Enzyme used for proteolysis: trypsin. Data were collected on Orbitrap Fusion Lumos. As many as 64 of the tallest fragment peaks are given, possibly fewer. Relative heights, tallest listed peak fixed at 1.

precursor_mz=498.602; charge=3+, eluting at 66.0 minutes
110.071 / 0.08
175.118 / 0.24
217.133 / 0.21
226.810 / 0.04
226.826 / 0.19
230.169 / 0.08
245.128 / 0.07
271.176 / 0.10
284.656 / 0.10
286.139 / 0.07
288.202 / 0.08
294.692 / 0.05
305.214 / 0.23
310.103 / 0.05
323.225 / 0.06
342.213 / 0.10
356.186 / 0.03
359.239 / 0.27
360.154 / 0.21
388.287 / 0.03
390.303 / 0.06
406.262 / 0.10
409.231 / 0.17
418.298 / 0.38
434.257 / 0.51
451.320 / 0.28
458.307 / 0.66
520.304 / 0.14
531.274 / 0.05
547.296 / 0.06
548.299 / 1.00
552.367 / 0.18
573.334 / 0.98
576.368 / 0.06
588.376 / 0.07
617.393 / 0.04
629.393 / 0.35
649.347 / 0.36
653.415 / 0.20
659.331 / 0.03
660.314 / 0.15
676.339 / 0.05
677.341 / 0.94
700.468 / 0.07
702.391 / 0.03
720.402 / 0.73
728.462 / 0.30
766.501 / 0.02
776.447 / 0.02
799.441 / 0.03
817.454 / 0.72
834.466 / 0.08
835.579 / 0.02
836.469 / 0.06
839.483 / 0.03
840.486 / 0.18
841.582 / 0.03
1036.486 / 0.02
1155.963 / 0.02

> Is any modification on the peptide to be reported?
Yes. Modification list: a TMTpro tag on the N-terminus.

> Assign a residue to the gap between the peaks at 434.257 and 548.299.
Delta = 114.042; match: asparagine (N) (residue mass 114.043).

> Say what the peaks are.
- b2, 548.299
- y5, 573.334
- b3, 677.341
- y6, 720.402
- y7, 817.454
- y4, 458.307
- b1, 434.257
- a3, 649.347
- y3, 359.239
- y1, 175.118
- cleaved tag, 305.214
- internal-PFD, 360.154
- internal-PF-CO, 217.133
- y7++, 409.231
- b3-NH3, 660.314
- a2, 520.304
- a1, 406.262
- y2-NH3, 271.176
- y3-NH3, 342.213
- y2, 288.202
- internal-PF, 245.128
- internal-DVA, 286.139
- b2-NH3, 531.274
- y6-H2O, 702.391
- b3-H2O, 659.331
- y7-H2O, 799.441
- b6, 1036.486

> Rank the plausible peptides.
1. (tmtpro)-ENEPFDVALR (confidence 0.99)

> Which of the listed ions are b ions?
b1, b2, b3 and b6.

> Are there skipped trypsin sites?
None.

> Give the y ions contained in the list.
y1, y2, y3, y4, y5, y6 and y7.

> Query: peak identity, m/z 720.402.
The identity of the m/z 720.402 peak is y6: the last 6 residues (FDVALR), charge 1+.